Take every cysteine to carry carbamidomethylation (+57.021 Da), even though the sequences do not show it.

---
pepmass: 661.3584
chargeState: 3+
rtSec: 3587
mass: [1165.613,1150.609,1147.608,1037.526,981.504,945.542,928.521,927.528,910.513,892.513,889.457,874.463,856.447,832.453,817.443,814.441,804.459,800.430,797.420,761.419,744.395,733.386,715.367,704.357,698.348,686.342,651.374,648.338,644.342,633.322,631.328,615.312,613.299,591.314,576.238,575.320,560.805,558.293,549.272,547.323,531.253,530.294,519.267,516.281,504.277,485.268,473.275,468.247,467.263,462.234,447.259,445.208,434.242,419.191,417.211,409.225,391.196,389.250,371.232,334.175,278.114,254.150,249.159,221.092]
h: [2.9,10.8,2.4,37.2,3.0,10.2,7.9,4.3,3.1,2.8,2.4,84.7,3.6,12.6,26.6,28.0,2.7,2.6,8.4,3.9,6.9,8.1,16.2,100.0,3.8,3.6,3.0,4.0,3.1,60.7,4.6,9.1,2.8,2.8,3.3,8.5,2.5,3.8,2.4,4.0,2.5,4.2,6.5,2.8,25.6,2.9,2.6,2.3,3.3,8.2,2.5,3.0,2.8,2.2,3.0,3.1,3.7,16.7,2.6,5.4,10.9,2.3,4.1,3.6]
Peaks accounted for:
ion	m/z
y3	389.250
y4	504.277
y5	633.322
y6	704.357
y7	817.443
y7²⁺	409.225
y8	874.463
y9	1037.526
y9²⁺	519.267
y10	1150.609
b4	462.234
b5	575.320
b7	733.386
b8	832.453
b9	945.542
b11	1165.613
y6-H2O	686.342
y8-H2O	856.447
b4-NH3	445.208
b5-NH3	558.293
b6-NH3	615.312
b8-H2O	814.441
b9-H2O	927.528
b9-NH3	928.521
b11-H2O	1147.608
a4	434.242
a5	547.323
a8	804.459
internal-YG	221.092
internal-YN	278.114
internal-LYG	334.175
internal-IYN	391.196
internal-LYGL	447.259
Peptide call: AIYNLGTVLYGLAEDTLR, 0.99
Mods: none
Chemical formula: C90H144N22O28
Theoretical neutral mass: 1981.0520 Da
Error: +0.7 ppm
Intensity explained: 82%
Cleavages seen: 11 of 17
Measured neutral mass: 1981.053 Da

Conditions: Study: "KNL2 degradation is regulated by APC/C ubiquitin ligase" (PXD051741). Organism of origin: Arabidopsis thaliana. Sample conditions: extract: IgG bead affinity purification, in-gel tryptic digest. Protease: trypsin. Analysis was carried out on maXis.